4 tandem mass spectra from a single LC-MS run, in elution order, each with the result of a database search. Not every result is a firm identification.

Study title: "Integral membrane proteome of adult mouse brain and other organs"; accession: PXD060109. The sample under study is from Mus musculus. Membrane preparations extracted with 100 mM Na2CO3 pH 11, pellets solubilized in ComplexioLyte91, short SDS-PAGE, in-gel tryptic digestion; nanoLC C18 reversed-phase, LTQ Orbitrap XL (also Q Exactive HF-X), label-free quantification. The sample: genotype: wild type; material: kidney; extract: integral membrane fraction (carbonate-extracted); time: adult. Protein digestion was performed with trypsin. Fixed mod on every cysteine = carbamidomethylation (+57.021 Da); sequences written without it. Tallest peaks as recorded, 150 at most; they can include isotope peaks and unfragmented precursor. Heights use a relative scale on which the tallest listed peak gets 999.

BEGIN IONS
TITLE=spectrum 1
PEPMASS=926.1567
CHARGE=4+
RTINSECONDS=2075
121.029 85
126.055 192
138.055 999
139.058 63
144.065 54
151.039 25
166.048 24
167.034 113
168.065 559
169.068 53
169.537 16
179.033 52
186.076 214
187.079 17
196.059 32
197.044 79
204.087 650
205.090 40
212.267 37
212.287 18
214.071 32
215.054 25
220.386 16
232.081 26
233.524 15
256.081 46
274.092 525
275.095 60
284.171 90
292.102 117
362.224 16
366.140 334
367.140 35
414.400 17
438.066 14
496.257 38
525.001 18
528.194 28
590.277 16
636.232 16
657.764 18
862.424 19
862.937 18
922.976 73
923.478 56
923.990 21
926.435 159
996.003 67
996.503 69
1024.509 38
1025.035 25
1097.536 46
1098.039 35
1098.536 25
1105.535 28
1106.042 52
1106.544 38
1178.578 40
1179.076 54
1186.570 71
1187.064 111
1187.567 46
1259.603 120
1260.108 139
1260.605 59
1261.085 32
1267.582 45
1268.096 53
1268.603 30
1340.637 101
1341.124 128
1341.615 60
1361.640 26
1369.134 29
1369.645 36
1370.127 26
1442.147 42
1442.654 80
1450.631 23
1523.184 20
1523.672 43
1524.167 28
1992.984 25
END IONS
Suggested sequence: no reliable match

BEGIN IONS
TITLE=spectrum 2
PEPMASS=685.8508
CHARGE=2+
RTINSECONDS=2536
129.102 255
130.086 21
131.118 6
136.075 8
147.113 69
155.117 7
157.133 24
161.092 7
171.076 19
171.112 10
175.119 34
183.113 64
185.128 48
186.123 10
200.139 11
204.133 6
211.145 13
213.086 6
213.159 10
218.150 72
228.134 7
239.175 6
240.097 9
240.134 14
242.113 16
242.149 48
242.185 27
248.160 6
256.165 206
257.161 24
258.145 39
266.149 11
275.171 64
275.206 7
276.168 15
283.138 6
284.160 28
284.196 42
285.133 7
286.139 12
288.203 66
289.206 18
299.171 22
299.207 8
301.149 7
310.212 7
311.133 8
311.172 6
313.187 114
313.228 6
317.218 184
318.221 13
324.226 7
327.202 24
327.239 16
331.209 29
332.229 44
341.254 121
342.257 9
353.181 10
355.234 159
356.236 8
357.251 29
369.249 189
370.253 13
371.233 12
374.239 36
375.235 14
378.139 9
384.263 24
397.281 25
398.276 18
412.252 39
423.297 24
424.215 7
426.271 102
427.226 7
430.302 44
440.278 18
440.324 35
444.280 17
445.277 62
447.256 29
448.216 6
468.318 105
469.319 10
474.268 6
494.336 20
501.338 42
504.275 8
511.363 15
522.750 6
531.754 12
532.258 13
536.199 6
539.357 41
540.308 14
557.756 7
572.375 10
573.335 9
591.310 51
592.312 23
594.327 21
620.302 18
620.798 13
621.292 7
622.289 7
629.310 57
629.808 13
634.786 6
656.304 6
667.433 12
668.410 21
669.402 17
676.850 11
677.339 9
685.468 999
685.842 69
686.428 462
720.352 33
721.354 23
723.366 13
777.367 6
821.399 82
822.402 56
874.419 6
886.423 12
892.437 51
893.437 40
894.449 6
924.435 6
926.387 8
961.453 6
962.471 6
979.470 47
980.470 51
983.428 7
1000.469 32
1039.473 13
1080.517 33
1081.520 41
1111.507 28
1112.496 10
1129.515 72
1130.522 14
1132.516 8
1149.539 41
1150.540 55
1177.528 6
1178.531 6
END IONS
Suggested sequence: unidentified

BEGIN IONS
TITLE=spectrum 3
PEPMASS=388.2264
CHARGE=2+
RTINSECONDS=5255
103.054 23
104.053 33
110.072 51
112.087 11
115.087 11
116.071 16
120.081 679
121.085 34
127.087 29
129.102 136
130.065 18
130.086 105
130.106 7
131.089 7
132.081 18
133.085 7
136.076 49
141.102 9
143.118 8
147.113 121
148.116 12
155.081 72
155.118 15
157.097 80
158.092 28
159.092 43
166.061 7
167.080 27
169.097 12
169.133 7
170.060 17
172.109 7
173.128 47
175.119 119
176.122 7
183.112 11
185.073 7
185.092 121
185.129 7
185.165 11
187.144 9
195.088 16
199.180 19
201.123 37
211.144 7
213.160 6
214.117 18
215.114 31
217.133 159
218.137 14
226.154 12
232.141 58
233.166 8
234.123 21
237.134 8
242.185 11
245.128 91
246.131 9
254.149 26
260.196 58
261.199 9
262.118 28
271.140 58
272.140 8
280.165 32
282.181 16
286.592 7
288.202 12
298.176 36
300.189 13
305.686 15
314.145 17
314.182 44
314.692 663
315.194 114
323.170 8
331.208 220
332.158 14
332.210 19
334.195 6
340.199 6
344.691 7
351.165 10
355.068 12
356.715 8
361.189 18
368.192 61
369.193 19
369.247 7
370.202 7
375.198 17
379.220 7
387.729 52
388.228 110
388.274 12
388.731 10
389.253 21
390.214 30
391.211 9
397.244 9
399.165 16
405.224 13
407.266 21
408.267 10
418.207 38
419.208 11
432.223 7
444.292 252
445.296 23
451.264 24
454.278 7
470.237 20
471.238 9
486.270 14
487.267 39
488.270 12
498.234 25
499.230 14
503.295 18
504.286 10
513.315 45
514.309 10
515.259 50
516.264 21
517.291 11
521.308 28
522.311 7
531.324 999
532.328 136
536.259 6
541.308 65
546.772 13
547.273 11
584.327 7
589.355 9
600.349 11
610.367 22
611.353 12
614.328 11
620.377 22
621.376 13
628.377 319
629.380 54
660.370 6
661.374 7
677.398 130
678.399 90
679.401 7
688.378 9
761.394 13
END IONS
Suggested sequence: MLSLVGR
Certainty: moderate
Runners-up: -
Matched peaks: 104.053: immonium M, 112.087: immonium R-NH3, 158.092: y1-NH3, 175.119: y1, 176.122: y1 isotope, 215.114: y2-NH3, 217.133: a2, 218.137: a2 isotope, 232.141: y2, 245.128: b2, 246.131: b2 isotope, 282.181: internal SLV-H2O, 300.189: internal SLV, 314.182: y3-NH3, 331.208: y3, 332.210: y3 isotope, 379.220: p-H2O++, 388.228: p++, 388.731: p++ isotope, 444.292: y4, 445.296: y4 isotope, 513.315: y5-H2O, 531.324: y5, 532.328: y5 isotope

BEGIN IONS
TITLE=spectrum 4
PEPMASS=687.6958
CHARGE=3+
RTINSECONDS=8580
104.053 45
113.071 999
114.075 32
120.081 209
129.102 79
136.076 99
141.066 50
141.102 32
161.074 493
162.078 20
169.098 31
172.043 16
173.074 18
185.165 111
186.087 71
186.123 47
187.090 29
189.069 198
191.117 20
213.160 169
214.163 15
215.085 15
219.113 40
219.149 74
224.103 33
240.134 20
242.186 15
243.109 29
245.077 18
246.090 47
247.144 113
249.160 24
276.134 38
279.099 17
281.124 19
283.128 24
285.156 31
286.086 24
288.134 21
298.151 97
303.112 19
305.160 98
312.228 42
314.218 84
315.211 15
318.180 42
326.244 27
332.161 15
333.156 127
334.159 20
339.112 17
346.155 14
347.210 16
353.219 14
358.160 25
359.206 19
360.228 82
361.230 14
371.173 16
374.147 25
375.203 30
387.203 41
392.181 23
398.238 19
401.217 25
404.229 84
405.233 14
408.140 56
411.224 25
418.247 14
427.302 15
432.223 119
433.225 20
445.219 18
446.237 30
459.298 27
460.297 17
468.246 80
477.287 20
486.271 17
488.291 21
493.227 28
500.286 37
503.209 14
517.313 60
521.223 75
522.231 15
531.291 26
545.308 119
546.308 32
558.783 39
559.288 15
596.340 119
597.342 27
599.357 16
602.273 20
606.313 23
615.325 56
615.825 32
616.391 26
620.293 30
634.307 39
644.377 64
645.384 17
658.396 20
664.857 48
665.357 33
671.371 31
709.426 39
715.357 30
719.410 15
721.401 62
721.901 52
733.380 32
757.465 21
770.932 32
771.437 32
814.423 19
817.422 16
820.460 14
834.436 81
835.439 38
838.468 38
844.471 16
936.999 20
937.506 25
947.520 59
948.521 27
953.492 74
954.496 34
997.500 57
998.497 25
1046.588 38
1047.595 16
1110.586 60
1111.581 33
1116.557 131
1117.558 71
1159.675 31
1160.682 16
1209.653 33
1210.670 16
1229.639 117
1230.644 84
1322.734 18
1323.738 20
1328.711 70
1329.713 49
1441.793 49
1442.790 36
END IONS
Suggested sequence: not identified